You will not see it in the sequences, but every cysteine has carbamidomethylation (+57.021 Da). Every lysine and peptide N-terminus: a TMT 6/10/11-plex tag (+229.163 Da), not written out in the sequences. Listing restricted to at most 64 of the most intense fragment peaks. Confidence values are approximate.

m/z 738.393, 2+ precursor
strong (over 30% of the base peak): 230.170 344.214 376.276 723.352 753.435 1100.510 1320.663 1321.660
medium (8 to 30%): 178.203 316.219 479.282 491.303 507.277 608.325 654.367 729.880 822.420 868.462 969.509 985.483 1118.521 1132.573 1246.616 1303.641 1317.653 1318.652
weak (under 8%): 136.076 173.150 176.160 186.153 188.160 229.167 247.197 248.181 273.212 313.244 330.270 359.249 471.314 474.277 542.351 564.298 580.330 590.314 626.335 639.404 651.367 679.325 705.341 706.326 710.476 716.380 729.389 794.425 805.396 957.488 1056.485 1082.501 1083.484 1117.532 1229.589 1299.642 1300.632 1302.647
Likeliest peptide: NYTDVYDK - 0.99
Modified residues: only the fixed ones; Chemical formula: C61[13C]8H104N12[15N]2O21; Intensity explained: 73%; Backbone bonds with an ion: 7 of 7; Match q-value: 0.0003; Neutral mass: 1474.771 Da; Residues whose order the peaks leave open: none
Peak identities: 376.276 y1 | 491.303 y2 | 654.367 y3 | 753.435 y4 | 868.462 y5 | 969.509 y6 | 1132.573 y7 | 344.214 b1 | 507.277 b2 | 608.325 b3 | 723.352 b4 | 822.420 b5 | 985.483 b6 | 1100.510 b7 | 359.249 y1-NH3 | 474.277 y2-NH3 | 590.314 b3-H2O | 705.341 b4-H2O | 706.326 b4-NH3 | 805.396 b5-NH3 | 1082.501 b7-H2O | 1083.484 b7-NH3 | 316.219 a1 | 479.282 a2 | 580.330 a3 | 794.425 a5 | 957.488 a6 | 729.389 p-H2O++ | 729.880 p-NH3++ | 136.076 imm. Y | 230.170 intact tag

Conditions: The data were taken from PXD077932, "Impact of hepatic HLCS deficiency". The specimen is from Mus musculus. Sample conditions: run type: fraction series; material: liver; genotype: Hlcs floxed; time: 24 h fasted; tmt mix: eGFP-injected control and iCre-injected Hlcs liver knockout; fraction: 14. Protease for the digest: trypsin. Tandem mass spectra were obtained on Orbitrap Fusion Lumos by means of HCD fragmentation.